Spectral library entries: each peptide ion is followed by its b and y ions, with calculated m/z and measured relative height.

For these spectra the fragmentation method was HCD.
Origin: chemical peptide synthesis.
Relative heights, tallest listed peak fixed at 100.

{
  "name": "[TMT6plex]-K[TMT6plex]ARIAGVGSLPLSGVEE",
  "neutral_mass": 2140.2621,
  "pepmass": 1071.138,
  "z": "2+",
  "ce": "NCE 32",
  "mz": [277.103, 520.225, 587.428, 606.403, 649.919, 658.465, 706.461, 730.362, 754.987, 811.530, 814.566, 843.446, 855.046, 883.556, 933.090, 997.612, 998.688, 1055.709, 1154.777, 1298.831, 1411.915, 1554.849, 1622.052],
  "RelativeIntensity": [11, 6, 16, 6, 45, 4, 60, 54, 31, 55, 5, 3, 54, 100, 66, 69, 8, 2, 5, 9, 33, 3, 4],
  "ann": ["y2", "y5", "b1", "b8^2", "b9^2", "b2", "b10^2", "y7", "b11^2", "b12^2", "b3", "y8", "b13^2", "b14^2", "b15^2", "b16^2", "b5", "b6", "b7", "b9", "b10", "y16", "b12"]
}

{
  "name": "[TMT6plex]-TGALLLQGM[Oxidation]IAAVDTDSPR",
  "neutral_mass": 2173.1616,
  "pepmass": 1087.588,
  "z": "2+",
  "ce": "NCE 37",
  "mz": [175.119, 272.172, 331.218, 359.204, 388.239, 459.276, 474.231, 572.361, 575.278, 685.445, 690.305, 789.374, 798.529, 860.411, 926.587, 931.448, 983.609, 1044.532, 1130.644, 1248.589],
  "RelativeIntensity": [15, 17, 17, 100, 17, 62, 6, 87, 74, 79, 11, 6, 41, 9, 24, 12, 12, 9, 5, 2],
  "ann": ["y1", "y2", "b1", "y3", "b2", "b3", "y4", "b4", "y5", "b5", "y6", "y7", "b6", "y8", "b7", "y9", "b8", "y10", "b9", "y12"]
}

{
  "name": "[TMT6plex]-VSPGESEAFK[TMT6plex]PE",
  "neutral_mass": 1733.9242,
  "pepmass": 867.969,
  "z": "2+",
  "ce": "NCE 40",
  "mz": [245.113, 329.239, 416.271, 513.323, 570.345, 602.371, 699.387, 745.916, 749.440, 786.419, 794.443, 820.477, 915.462, 949.519, 986.499, 1036.551, 1133.568, 1165.594, 1222.615, 1319.668, 1406.700],
  "RelativeIntensity": [19, 100, 79, 2, 9, 26, 26, 28, 16, 12, 4, 18, 40, 5, 36, 10, 26, 3, 6, 16, 9],
  "ann": ["y2", "b1", "b2", "b3", "b4", "y3", "b5", "b10^2", "y4", "b6", "b11^2", "y5", "b7", "y6", "b8", "y7", "b9", "y8", "y9", "y10", "y11"]
}

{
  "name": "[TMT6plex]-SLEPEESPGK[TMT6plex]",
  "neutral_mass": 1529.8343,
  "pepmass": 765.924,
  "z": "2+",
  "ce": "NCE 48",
  "mz": [317.202, 376.276, 430.286, 433.297, 530.350, 559.329, 617.382, 656.382, 746.425, 785.424, 875.467, 914.467, 972.520],
  "RelativeIntensity": [100, 21, 34, 9, 34, 30, 11, 2, 2, 5, 1, 2, 3],
  "ann": ["b1", "y1", "b2", "y2", "y3", "b3", "y4", "b4", "y5", "b5", "y6", "b6", "y7"]
}

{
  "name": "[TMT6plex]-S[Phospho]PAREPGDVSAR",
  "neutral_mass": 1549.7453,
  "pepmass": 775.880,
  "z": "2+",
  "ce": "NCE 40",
  "mz": [175.119, 246.156, 333.188, 397.169, 432.257, 547.283, 577.799, 701.358, 830.400],
  "RelativeIntensity": [54, 4, 4, 5, 100, 4, 29, 36, 9],
  "ann": ["y1", "y2", "y3", "b1", "y4", "y5", "y11^2", "y7", "y8"]
}

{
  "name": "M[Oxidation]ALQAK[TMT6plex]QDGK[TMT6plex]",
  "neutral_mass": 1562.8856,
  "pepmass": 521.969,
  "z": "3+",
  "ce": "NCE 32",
  "mz": [219.080, 332.164, 376.276, 433.297, 460.222, 517.324, 548.324, 552.843, 616.872, 673.414, 676.383, 708.932],
  "RelativeIntensity": [51, 46, 9, 50, 12, 55, 32, 100, 100, 66, 39, 19],
  "ann": ["b2", "b3", "y1", "y2", "b4", "y5^2", "y3", "y6^2", "y7^2", "y8^2", "y4", "y9^2"]
}

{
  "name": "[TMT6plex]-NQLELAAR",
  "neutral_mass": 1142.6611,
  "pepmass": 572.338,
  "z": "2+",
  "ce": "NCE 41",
  "mz": [175.119, 246.156, 317.193, 344.213, 430.277, 472.272, 559.320, 585.356, 672.404, 714.398, 800.462, 827.482, 898.520],
  "RelativeIntensity": [100, 7, 8, 18, 20, 40, 8, 24, 10, 63, 9, 23, 14],
  "ann": ["y1", "y2", "y3", "b1", "y4", "b2", "y5", "b3", "y6", "b4", "y7", "b5", "b6"]
}

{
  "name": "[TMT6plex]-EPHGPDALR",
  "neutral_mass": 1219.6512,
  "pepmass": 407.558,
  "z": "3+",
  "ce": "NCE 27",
  "mz": [175.119, 286.164, 288.203, 297.166, 314.674, 325.677, 359.213, 374.203, 383.204, 431.730, 456.266, 467.235, 474.267, 523.777, 571.320, 593.324, 628.341, 650.346, 765.400],
  "RelativeIntensity": [15, 30, 3, 86, 21, 45, 63, 2, 21, 51, 33, 12, 24, 4, 49, 26, 100, 8, 3],
  "ann": ["y1", "y5^2", "y2", "b3^2", "y6^2", "b4^2", "b1", "b5^2", "y7^2", "y8^2", "b2", "b7^2", "y4", "b8^2", "y5", "b3", "y6", "b4", "y7"]
}

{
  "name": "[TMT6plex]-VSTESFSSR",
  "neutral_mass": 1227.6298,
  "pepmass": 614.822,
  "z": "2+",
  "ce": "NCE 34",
  "mz": [175.119, 262.151, 329.239, 349.183, 416.271, 496.251, 517.318, 583.283, 646.361, 712.326, 733.393, 813.374, 880.461, 900.406, 967.493],
  "RelativeIntensity": [100, 20, 60, 15, 28, 12, 26, 57, 72, 10, 74, 12, 17, 55, 11],
  "ann": ["y1", "y2", "b1", "y3", "b2", "y4", "b3", "y5", "b4", "y6", "b5", "y7", "b6", "y8", "b7"]
}

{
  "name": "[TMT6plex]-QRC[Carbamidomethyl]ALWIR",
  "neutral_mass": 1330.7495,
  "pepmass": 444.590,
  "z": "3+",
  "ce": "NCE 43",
  "mz": [175.119, 257.669, 288.203, 337.684, 358.229, 373.202, 429.745, 474.282, 487.771, 514.330, 522.784, 579.326, 587.366, 674.361, 745.398, 818.434, 858.482],
  "RelativeIntensity": [100, 19, 24, 20, 26, 36, 31, 44, 2, 12, 7, 3, 24, 4, 7, 13, 10],
  "ann": ["y1", "b2^2", "y2", "b3^2", "b1", "b4^2", "b5^2", "y3", "y7^2", "b2", "b6^2", "b7^2", "y4", "b3", "b4", "y6", "b5"]
}

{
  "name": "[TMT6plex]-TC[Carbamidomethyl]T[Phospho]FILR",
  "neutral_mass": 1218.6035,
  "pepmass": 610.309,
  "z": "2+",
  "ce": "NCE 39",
  "mz": [175.119, 288.203, 331.218, 401.287, 491.249, 548.355, 819.331, 932.415],
  "RelativeIntensity": [100, 19, 20, 8, 8, 20, 1, 2],
  "ann": ["y1", "y2", "b1", "y3", "b2", "y4", "b4", "b5"]
}

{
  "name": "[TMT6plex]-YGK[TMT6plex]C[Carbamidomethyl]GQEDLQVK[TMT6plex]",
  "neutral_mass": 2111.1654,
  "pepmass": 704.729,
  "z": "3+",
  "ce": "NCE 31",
  "mz": [376.276, 393.234, 404.260, 475.344, 484.275, 512.786, 576.815, 603.403, 641.337, 698.850, 716.487, 755.392, 819.422, 831.514, 831.966, 860.477, 868.956, 960.556, 1145.636, 1396.693],
  "RelativeIntensity": [23, 8, 4, 18, 5, 5, 14, 16, 30, 100, 43, 21, 34, 12, 4, 18, 20, 10, 3, 6],
  "ann": ["y1", "b1", "b3^2", "y2", "b4^2", "b5^2", "b6^2", "y3", "b7^2", "b8^2", "y4", "b9^2", "b10^2", "y5", "y10^2", "y11^2", "b11^2", "y6", "y8", "b8"]
}

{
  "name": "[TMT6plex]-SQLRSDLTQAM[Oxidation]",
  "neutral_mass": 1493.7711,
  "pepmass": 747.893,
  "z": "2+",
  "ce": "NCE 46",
  "mz": [166.053, 237.090, 317.202, 401.243, 445.261, 458.756, 515.298, 558.345, 565.822, 629.851, 665.370, 714.446, 801.478, 916.505, 1029.589, 1130.637],
  "RelativeIntensity": [23, 8, 17, 5, 48, 100, 9, 25, 14, 9, 2, 3, 1, 13, 2, 2],
  "ann": ["y1", "y2", "b1", "b5^2", "b2", "b6^2", "b7^2", "b3", "b8^2", "b9^2", "b10^2", "b4", "b5", "b6", "b7", "b8"]
}